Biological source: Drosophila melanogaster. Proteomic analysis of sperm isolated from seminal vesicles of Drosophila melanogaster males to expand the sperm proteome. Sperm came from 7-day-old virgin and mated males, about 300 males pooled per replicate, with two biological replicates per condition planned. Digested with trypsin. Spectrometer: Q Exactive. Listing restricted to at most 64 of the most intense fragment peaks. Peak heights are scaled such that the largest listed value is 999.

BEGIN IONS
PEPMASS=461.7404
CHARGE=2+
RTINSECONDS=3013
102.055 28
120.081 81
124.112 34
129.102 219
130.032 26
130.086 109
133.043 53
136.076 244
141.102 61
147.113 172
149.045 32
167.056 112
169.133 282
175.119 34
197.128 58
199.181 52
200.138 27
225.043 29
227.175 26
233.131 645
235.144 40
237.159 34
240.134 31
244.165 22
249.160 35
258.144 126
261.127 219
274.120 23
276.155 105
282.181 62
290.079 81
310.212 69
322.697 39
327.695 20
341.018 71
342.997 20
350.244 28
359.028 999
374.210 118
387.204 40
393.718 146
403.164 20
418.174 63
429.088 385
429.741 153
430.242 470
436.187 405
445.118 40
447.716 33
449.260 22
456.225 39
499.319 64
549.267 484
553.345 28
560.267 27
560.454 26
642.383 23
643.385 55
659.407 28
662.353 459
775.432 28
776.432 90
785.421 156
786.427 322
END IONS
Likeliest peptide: M[+15.9949]LLLC[+57.0215]EK
ID confidence: secure, 99%
Also possible: n/a
Chemical formula: C39H71N9O12S2 | Calculated mass: 921.4664 Da | Explained intensity: 44% | Backbone bonds with an ion: 6 of 6 | Protein's organism: Drosophila melanogaster | Neutral mass: 921.466 Da
Fragment matches:
102.055	immonium E
129.102	y1-H2O
130.086	y1-NH3
133.043	immonium C(cam)
147.113	y1
197.128	b2-CH4SO
233.131	a2
258.144	y2-H2O
261.127	b2
276.155	y2
310.212	b3-CH4SO
374.210	b3
387.204	internal LLC[+57.0215]
403.164	internal LC[+57.0215]E
418.174	y3-H2O
429.741	prec-CH4SO++
436.187	y3
549.267	y4
662.353	y5
775.432	y6